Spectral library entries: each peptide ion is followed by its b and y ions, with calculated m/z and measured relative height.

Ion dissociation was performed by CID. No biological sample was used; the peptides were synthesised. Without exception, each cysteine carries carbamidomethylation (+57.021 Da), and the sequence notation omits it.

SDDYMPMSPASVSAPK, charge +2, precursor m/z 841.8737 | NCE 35
244.166	4	y2
315.203	8	y3
318.093	28	b3
402.235	33	y4
422.232	6	y9(2+)
481.157	47	b4
501.303	107	y5
536.279	105	y11(2+)
588.335	30	y6
601.799	16	y12(2+)
612.197	323	b5
659.372	17	y7
683.331	16	y13(2+)
709.250	19	b6
756.425	99	y8
798.358	38	y15(2+)
927.322	51	b8
974.498	10	y10
1071.550	999	y11
1095.412	13	b10
1182.444	15	b11
1202.591	52	y12
1281.513	44	b12
1365.654	8	y13
1368.545	20	b13
1439.582	56	b14
1480.681	1	y14
1536.635	9	b15

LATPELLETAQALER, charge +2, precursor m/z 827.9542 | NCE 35
286.176	17	b3
304.162	48	y2
383.229	2	b4
394.717	1	y7(2+)
417.246	55	y3
459.238	1	y8(2+)
488.283	115	y4
512.271	19	b5
572.322	5	y10(2+)
616.341	153	y5
625.356	65	b6
685.370	999	y12(2+)
687.378	160	y6
735.894	402	y13(2+)
738.440	81	b7
771.412	8	y14(2+)
788.426	203	y7
867.482	48	b8
917.469	334	y8
968.530	37	b9
1030.553	234	y9
1039.567	59	b10
1143.637	81	y10
1167.626	59	b11
1238.663	41	b12
1272.679	32	y11
1351.747	43	b13
1369.732	128	y12
1470.780	14	y13
1480.789	21	b14
1541.817	1	y14

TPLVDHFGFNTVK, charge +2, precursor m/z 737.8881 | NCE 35
246.181	41	y2
312.192	260	b3
332.177	9	b6(2+)
333.184	5	y6(2+)
347.229	48	y3
411.260	127	b4
434.222	57	b8(2+)
461.272	105	y4
475.248	88	y8(2+)
507.756	26	b9(2+)
526.287	256	b5
532.762	100	y9(2+)
564.777	84	b10(2+)
582.296	158	y10(2+)
608.340	94	y5
615.301	175	b11(2+)
638.838	823	y11(2+)
663.346	169	b6
665.362	479	y6
687.364	620	y12(2+)
810.414	195	b7
812.430	488	y7
867.436	63	b8
949.489	755	y8
1014.504	124	b9
1064.516	999	y9
1128.547	90	b10
1163.584	452	y10
1229.595	132	b11
1276.668	163	y11
1328.663	231	b12
1373.721	6	y12

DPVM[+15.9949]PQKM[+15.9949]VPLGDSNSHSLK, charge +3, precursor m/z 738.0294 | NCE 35
213.087	29	b2
260.197	18	y2
286.164	17	y5(2+)
312.155	65	b3
343.185	33	y6(2+)
347.229	53	y3
444.215	155	y8(2+)
459.191	227	b4
472.725	77	y9(2+)
480.220	179	b8(2+)
484.288	88	y4
529.754	404	b9(2+)
556.244	273	b5
571.320	94	y5
577.794	998	y11(2+)
578.280	998	b10(2+)
627.328	151	y12(2+)
634.823	320	b11(2+)
663.333	256	b12(2+)
684.302	261	b6
685.363	250	y6
700.846	395	y13(2+)
764.363	91	b14(2+)
764.893	91	y14(2+)
772.395	153	y7
812.397	173	b7
821.384	71	b15(2+)
828.922	420	y15(2+)
877.449	999	y16(2+)
887.422	203	y8
933.430	172	b17(2+)
944.443	480	y9
950.966	242	y17(2+)
959.432	91	b8
976.946	238	b18(2+)
1000.501	88	y18(2+)
1033.488	134	b19(2+)
1049.027	88	y19(2+)
1057.527	306	y10
1058.501	485	b9
1154.580	644	y11
1155.554	431	b10
1253.648	20	y12
1268.638	18	b11
1325.659	16	b12
1400.684	8	y13
1440.686	6	b13
1641.761	3	b15

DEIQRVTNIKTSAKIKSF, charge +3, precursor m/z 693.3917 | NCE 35
245.077	125	b2
253.118	133	y2
347.218	36	y6(2+)
358.161	58	b3
371.198	71	b6(2+)
381.213	181	y3
390.734	37	y7(2+)
421.722	67	b7(2+)
441.258	240	y8(2+)
478.743	90	b8(2+)
486.219	49	b4
494.297	96	y4
505.306	174	y9(2+)
535.285	162	b9(2+)
561.848	214	y10(2+)
599.333	124	b10(2+)
618.869	353	y11(2+)
622.392	353	y5
642.321	158	b5
649.857	673	b11(2+)
669.393	249	y12(2+)
693.373	4	b12(2+)
693.429	4	y6
718.927	46	y13(2+)
741.389	185	b6
780.461	393	y7
792.939	655	b14(2+)
842.437	244	b7
849.481	583	b15(2+)
861.007	142	y15(2+)
881.509	999	y8
913.528	790	b16(2+)
917.549	147	y16(2+)
956.480	634	b8
982.070	56	y17(2+)
1009.604	234	y9
1069.564	962	b9
1122.688	76	y10
1197.659	211	b10
1236.731	22	y11
1298.706	3	b11
1337.779	4	y12

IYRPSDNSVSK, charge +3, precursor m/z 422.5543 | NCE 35
147.113	5	y1
167.110	1	y3(2+)
210.626	2	y4(2+)
217.132	5	b3(2+)
234.145	17	y2
265.658	1	b4(2+)
277.155	26	b2
309.174	7	b5(2+)
325.161	2	y6(2+)
333.213	19	y3
366.687	20	b6(2+)
368.677	1	y7(2+)
417.204	2	y8(2+)
420.245	1	y4
433.256	13	b3
516.759	7	b9(2+)
530.309	1	b4
534.288	23	y5
560.275	11	b10(2+)
576.786	999	y10(2+)
617.341	4	b5
649.315	6	y6
732.367	7	b6
736.347	4	y7
833.400	5	y8
846.410	2	b7
933.442	2	b8
989.501	1	y9
1032.511	1	b9

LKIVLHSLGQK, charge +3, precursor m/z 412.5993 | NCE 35
138.089	2	y2(2+)
147.113	83	y1
166.600	7	y3(2+)
178.139	6	b3(2+)
223.142	15	y4(2+)
227.673	5	b4(2+)
242.186	779	b2
266.658	18	y5(2+)
275.171	15	y2
284.215	12	b5(2+)
332.193	171	y3
335.188	437	y6(2+)
352.745	556	b6(2+)
355.270	196	b3
391.730	783	y7(2+)
396.261	119	b7(2+)
441.264	835	y8(2+)
445.277	199	y4
452.803	51	b8(2+)
454.339	102	b4
481.313	78	b9(2+)
532.309	896	y5
545.343	345	b10(2+)
561.853	999	y10(2+)
567.423	180	b5
669.368	322	y6
704.482	33	b6
782.452	386	y7
791.514	14	b7
881.520	44	y8
904.598	8	b8
961.619	8	b9
994.604	15	y9

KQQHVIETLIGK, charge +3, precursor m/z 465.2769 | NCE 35
129.084	1	b2(2+)
147.113	32	y1
159.113	1	y3(2+)
193.113	1	b3(2+)
204.134	148	y2
257.161	23	b2
261.643	252	b4(2+)
266.179	10	y5(2+)
311.177	636	b5(2+)
317.218	118	y3
330.700	1	y6(2+)
367.719	455	b6(2+)
385.219	25	b3
387.242	146	y7(2+)
430.302	73	y4
432.240	229	b7(2+)
436.776	189	y8(2+)
482.764	106	b8(2+)
505.306	440	y9(2+)
522.278	999	b4
531.350	444	y5
539.306	160	b9(2+)
569.335	38	y10(2+)
595.848	111	b10(2+)
621.347	230	b5
633.364	178	y11(2+)
660.393	923	y6
734.431	23	b6
773.477	981	y7
863.473	9	b7
872.545	66	y8
964.521	3	b8
1009.604	18	y9
1077.605	11	b9
1137.663	1	y10

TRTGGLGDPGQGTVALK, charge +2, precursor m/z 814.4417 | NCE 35
258.156	5	b2
260.197	9	y2
331.234	18	y3
359.204	9	b3
387.229	3	y8(2+)
416.225	3	b4
428.220	3	b9(2+)
430.302	16	y4
473.247	4	b5
493.269	1	y10(2+)
520.760	5	b11(2+)
531.350	4	y5
549.270	7	b12(2+)
578.322	5	y12(2+)
586.331	18	b6
588.372	20	y6
599.794	10	b13(2+)
606.833	3	y13(2+)
635.344	11	y14(2+)
643.352	11	b7
649.328	19	b14(2+)
684.847	100	b15(2+)
716.430	4	y7
741.389	62	b16(2+)
758.379	999	b8
773.452	8	y8
855.432	4	b9
870.504	871	y9
912.453	13	b10
985.531	6	y10
1040.512	31	b11
1042.553	16	y11
1097.533	12	b12
1155.637	2	y12
1198.581	17	b13
1212.658	11	y13
1269.680	17	y14
1297.650	28	b14
1368.687	50	b15
1370.727	15	y15
1481.771	34	b16
1526.828	1	y16

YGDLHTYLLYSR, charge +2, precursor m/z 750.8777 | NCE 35
221.092	7	b2
262.151	49	y2
336.119	274	b3
425.214	218	y3
449.203	34	b4
458.250	1	y7(2+)
482.232	1	b8(2+)
526.780	217	y8(2+)
538.298	257	y4
583.322	255	y9(2+)
586.262	397	b5
620.306	12	b10(2+)
640.835	118	y10(2+)
651.382	284	y5
669.346	206	y11(2+)
687.310	223	b6
814.446	521	y6
850.373	103	b7
915.493	999	y7
963.457	122	b8
1052.552	562	y8
1076.541	167	b9
1165.636	34	y9
1239.604	53	b10
1280.663	13	y10
1326.636	17	b11
1337.685	2	y11

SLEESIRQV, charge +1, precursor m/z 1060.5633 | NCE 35
330.166	19	b3
402.246	39	y3
459.209	50	b4
515.330	73	y4
546.241	57	b5
602.362	641	y5
659.325	33	b6
731.405	999	y6
815.426	955	b7
860.447	85	y7
943.484	342	b8
973.531	31	y8

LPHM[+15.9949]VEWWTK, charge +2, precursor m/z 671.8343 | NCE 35
211.144	2	b2
248.160	7	y2
348.203	5	b3
362.178	1	b6(2+)
375.184	1	y5(2+)
424.719	1	y6(2+)
434.240	8	y3
455.218	2	b7(2+)
495.238	5	b4
498.236	5	y7(2+)
566.766	999	y8(2+)
594.307	5	b5
598.781	2	b9(2+)
615.292	68	y9(2+)
620.319	25	y4
723.349	10	b6
749.362	14	y5
848.430	30	y6
909.429	5	b7
995.466	28	y7
1095.508	8	b8
1132.524	17	y8
1196.556	6	b9
1229.577	1	y9

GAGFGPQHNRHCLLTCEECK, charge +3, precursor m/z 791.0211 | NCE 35
307.143	141	y2
333.156	61	b4
363.133	8	y5(2+)
390.177	24	b5
436.186	43	y3
470.199	14	y7(2+)
487.230	9	b6
511.749	47	b10(2+)
526.741	19	y8(2+)
565.229	29	y4
580.279	100	b11(2+)
606.757	40	y9(2+)
615.289	48	b7
660.294	162	b12(2+)
675.286	88	y10(2+)
716.836	161	b13(2+)
725.259	108	y5
752.347	107	b8
753.337	151	y11(2+)
773.378	999	b14(2+)
810.358	139	y12(2+)
823.902	79	b15(2+)
826.307	132	y6
866.390	59	b9
878.887	216	y13(2+)
903.917	33	b16(2+)
939.391	210	y7
968.439	107	b17(2+)
991.443	353	y15(2+)
1019.954	614	y16(2+)
1022.492	41	b10
1032.960	679	b18(2+)
1052.475	135	y8
1093.488	50	y17(2+)
1112.975	207	b19(2+)
1121.999	143	y18(2+)
1157.517	13	y19(2+)
1159.550	25	b11
1212.506	76	y9
1319.581	11	b12
1349.565	42	y10
1432.665	8	b13